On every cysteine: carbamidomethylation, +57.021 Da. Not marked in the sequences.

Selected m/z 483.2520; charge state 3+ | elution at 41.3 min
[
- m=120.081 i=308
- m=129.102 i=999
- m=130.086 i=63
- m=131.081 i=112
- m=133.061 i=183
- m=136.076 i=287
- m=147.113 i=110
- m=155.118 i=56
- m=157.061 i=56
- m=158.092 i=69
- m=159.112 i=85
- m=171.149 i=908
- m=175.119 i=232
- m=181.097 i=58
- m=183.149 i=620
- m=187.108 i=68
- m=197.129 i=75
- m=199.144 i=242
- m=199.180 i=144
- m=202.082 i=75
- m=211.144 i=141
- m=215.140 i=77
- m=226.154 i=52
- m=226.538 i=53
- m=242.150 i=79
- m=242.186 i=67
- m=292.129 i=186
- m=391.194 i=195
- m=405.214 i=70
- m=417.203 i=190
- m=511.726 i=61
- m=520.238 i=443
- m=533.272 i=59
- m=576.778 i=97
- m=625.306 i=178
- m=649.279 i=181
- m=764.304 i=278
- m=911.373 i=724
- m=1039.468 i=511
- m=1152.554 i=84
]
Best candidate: VVPIKFDEESER (prob. 0.99)
Modifications: none | Mass error: -0.9 ppm | Protein match: histidine kinase (Ferpe_0081, H9U9Q0) | Location: 158-169 | Species: Fervidobacterium pennivorans | Residues the ladder does not order: S10-E11
Matched peaks: 175.119 (y1+) | 391.194 (y3+) | 520.238 (y4+) | 649.279 (y5+) | 764.304 (y6+) | 911.373 (y7+) | 1039.468 (y8+) | 1152.554 (y9+) | 576.778 (y9++) | 625.306 (y10++) | 199.144 (b2+) | 158.092 (y1-NH3+) | 511.726 (y8-NH3++) | 171.149 (a2+) | 183.149 (int(PI-CO)) | 197.129 (int(VP)) | 211.144 (int(PI)) | 242.186 (int(IK)) | 120.081 (immonium F)

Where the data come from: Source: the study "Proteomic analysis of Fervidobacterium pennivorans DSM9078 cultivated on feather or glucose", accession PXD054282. The specimen is from Fervidobacterium pennivorans DSM 9078. Recorded for this sample: strain: DSM 9078; genome: CP003260. Digestion: trypsin. Source instrument: Orbitrap Exploris 480.